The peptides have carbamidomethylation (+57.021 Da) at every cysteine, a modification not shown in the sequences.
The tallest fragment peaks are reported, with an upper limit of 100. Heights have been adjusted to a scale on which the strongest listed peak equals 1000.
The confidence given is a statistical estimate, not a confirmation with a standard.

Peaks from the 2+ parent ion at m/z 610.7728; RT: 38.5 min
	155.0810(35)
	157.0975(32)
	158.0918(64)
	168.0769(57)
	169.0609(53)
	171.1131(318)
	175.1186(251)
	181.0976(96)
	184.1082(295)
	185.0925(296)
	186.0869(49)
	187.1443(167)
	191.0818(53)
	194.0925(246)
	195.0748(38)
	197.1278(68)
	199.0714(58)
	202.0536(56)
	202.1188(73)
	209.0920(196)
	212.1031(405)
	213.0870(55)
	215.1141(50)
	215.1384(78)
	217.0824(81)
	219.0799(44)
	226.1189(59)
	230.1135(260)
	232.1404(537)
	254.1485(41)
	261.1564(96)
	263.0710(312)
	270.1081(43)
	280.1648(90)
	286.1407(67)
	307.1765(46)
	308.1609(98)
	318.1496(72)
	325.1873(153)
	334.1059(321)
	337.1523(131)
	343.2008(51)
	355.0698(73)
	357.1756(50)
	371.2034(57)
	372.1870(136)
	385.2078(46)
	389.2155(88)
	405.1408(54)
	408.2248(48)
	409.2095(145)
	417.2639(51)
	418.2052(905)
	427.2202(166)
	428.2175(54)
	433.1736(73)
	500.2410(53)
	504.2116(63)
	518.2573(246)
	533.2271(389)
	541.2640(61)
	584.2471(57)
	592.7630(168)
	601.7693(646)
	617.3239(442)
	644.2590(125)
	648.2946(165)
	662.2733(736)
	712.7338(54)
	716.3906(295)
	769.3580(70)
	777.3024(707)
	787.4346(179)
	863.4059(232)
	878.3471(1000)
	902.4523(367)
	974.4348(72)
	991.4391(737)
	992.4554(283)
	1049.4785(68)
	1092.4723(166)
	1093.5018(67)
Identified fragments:
y1	175.1186
y2	232.1404
y4	418.2052
y5	533.2271
y6	662.2733
y7	777.3024
y8	878.3471
y9	991.4391
y10	1092.4723
b2	230.1135
b3	343.2008
y1-NH3	158.0918
y2-NH3	215.1141
y6-H2O	644.2590
b2-H2O	212.1031
b2-NH3	213.0870
b3-H2O	325.1873
b4-NH3	427.2202
b5-H2O	541.2640
a2	202.1188
prec-H2O^2	601.7693
int. TL-CO	187.1443
int. TL-H2O	197.1278
int. TD-H2O	199.0714
int. TL	215.1384
int. TD	217.0824
Match: QTLTDEDGEGR
Estimated confidence: 0.99
Alternatives: none close
PTMs: none; Mass error: -0.5 ppm; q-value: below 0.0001; Protein's organism: Ruegeria pomeroyi; Neutral mass: 1219.531 Da

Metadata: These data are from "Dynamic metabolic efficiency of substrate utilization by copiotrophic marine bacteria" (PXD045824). Organisms in this study: Alteromonas macleodii and Ruegeria pomeroyi DSS-3. Sample details: strain: DSS-3; material: cells; medium: acetate. Protein cleavage by trypsin. Acquired on Orbitrap Fusion.